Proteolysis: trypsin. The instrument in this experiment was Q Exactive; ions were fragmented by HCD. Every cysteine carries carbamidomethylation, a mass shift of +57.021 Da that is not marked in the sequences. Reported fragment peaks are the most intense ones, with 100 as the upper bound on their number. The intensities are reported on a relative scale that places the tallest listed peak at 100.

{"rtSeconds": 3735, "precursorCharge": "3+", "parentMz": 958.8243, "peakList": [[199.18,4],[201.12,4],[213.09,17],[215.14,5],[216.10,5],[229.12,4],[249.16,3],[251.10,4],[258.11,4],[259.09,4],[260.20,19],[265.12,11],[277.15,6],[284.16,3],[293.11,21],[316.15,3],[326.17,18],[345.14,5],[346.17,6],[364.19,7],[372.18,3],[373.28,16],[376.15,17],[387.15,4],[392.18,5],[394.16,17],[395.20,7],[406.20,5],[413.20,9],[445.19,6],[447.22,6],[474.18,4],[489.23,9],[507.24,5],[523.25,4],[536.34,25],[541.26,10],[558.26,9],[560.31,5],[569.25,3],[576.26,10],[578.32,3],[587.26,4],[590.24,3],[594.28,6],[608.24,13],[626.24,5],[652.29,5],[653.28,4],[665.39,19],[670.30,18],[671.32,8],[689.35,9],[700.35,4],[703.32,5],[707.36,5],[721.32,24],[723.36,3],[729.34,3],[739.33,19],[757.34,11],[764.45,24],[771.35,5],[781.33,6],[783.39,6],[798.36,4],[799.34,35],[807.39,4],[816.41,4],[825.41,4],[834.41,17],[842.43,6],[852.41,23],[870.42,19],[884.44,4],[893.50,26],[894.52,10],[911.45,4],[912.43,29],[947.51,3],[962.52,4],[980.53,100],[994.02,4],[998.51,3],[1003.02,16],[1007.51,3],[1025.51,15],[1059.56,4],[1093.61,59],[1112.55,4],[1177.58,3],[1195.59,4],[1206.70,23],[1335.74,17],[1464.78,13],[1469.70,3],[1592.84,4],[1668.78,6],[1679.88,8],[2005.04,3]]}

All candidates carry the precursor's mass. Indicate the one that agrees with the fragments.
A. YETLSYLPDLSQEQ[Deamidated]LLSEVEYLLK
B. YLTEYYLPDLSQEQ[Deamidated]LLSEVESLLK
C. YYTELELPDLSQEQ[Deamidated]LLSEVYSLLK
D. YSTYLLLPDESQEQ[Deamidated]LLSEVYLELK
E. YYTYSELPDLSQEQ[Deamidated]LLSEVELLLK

A, which is YETLSYLPDLSQEQ[Deamidated]LLSEVEYLLK.

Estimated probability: 0.98
Peaks accounted for: 201.12: internal LS, 213.09: internal PD, 215.14: internal TL, 216.10: internal SQ, 229.12: internal DL, 249.16: internal YL-CO, 251.10: internal SY, 258.11: internal QE, 259.09: internal EQ[Deamidated], 260.20: y2+, 265.12: a2+, 277.15: internal YL, 293.11: b2+, 316.15: internal DLS, 326.17: internal LPD, 345.14: internal SQE, 346.17: internal LSY-H2O, 364.19: internal LSY, 372.18: internal EQ[Deamidated]L, 373.28: y3+, 376.15: b3-H2O+, 387.15: internal QEQ[Deamidated], 392.18: internal VEY, 394.16: b3+, 406.20: internal EYL, 413.20: internal PDLS, 445.19: internal SEVE, 474.18: internal SQEQ[Deamidated], 489.23: b4-H2O+, 507.24: b4+, 536.34: y4+, 541.26: internal PDLSQ, 576.26: b5-H2O+, 594.28: b5+, 665.39: y5+, 670.30: internal PDLSQE, 729.34: a6+, 739.33: b6-H2O+, 757.34: b6+, 764.45: y6+, 842.43: a7+, 852.41: b7-H2O+, 870.42: b7+, 893.50: y7+, 962.52: y8-H2O+, 980.53: y8+, 994.02: y17-H2O++, 1003.02: y17++, 1059.56: y18++, 1093.61: y9+, 1177.58: b10-H2O+, 1195.59: b10+, 1206.70: y10+, 1335.74: y11+, 1464.78: y12+, 1592.84: y13+, 1679.88: y14+, 2005.04: y17+